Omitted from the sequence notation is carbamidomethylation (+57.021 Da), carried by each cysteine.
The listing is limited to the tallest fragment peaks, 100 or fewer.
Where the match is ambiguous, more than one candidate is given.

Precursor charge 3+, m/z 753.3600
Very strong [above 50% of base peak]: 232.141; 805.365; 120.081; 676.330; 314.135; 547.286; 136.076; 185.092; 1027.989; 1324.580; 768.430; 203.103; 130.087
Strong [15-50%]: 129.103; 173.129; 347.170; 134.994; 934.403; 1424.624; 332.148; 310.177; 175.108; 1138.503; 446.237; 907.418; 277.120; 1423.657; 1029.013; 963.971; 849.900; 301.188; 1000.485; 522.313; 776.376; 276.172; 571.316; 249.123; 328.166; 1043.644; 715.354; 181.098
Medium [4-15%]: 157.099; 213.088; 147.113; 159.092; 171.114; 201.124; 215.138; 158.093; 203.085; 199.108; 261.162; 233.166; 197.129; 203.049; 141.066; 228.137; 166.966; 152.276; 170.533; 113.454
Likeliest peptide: TTEINFKVGEGFEEETVDGR via the M+1 peak (prob. 75%); alternatively TTEIN[Deamidated]FKVGEGFEEETVDGR (prob. 10%)
Protein: Cellular retinoic acid-binding protein 1 (CRABP1, P29762)
Position in protein: 61-80
Measured neutral mass: 2257.058 Da (M+1 peak)
Matched peaks (first sequence):
y2: 232.141
y7: 805.365
Imm-F: 120.081
y6: 676.330
b3-H2O: 314.135
y5: 547.286
b2-H2O: 185.092
y18^2: 1027.989
y12: 1324.580
b2: 203.103
int. VG-CO: 129.103
int. TV-CO: 173.129
y3: 347.170
y8: 934.403
b3: 332.148
a2: 175.108
y10: 1138.503
y4: 446.237
int. FE: 277.120
y13: 1423.657
y15^2: 849.900
y14^2: 776.376
int. FK: 276.172
int. FE-CO: 249.123
int. VG: 157.099
int. TV: 201.124
y1-NH3: 158.093

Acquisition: Source species: Homo sapiens. Digest: trypsin. Precursors were fragmented using HCD.